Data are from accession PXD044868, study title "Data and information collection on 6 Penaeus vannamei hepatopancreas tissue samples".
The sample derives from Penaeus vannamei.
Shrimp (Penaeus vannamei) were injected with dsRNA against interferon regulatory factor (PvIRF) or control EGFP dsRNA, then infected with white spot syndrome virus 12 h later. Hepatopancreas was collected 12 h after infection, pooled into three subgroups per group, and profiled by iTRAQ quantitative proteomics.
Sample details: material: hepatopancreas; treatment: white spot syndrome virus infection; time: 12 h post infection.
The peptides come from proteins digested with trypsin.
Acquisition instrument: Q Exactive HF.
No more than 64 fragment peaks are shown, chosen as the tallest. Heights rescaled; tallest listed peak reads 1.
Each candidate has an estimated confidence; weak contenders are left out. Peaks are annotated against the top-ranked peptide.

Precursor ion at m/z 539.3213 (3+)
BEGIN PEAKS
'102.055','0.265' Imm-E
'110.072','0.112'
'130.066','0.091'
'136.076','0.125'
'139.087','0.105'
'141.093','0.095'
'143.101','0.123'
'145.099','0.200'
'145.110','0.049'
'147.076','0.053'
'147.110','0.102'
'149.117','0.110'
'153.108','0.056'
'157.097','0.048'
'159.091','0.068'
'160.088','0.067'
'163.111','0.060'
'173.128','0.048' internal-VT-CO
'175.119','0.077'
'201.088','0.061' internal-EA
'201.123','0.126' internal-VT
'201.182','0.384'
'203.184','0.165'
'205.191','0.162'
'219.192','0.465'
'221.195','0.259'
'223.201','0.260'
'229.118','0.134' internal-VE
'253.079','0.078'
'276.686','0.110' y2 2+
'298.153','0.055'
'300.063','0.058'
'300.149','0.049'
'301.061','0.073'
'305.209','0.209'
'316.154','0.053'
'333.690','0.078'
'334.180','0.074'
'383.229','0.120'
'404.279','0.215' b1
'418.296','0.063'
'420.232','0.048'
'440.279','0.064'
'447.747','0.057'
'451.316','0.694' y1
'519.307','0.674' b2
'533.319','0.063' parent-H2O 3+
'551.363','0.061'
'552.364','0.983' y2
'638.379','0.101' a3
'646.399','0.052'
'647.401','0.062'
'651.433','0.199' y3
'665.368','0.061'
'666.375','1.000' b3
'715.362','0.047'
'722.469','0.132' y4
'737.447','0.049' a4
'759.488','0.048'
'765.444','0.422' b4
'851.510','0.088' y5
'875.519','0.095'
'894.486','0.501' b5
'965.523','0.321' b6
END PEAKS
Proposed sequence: (itraq8)-VDFVEAVTK(itraq8)
Conf.: firm, 99%
PTMs: an iTRAQ 8-plex tag on the N-terminus and an iTRAQ 8-plex tag on K9
Mass error: -1.3 ppm
Share of listed intensity explained: 57%
Backbone bonds with an ion: 8 of 8
Source protein: Signal recognition particle receptor subunit beta (C7M84_007682, A0A423TBI2)
Location: 214-222
Precursor neutral mass: 1614.942 Da
Stretches of unproven order: none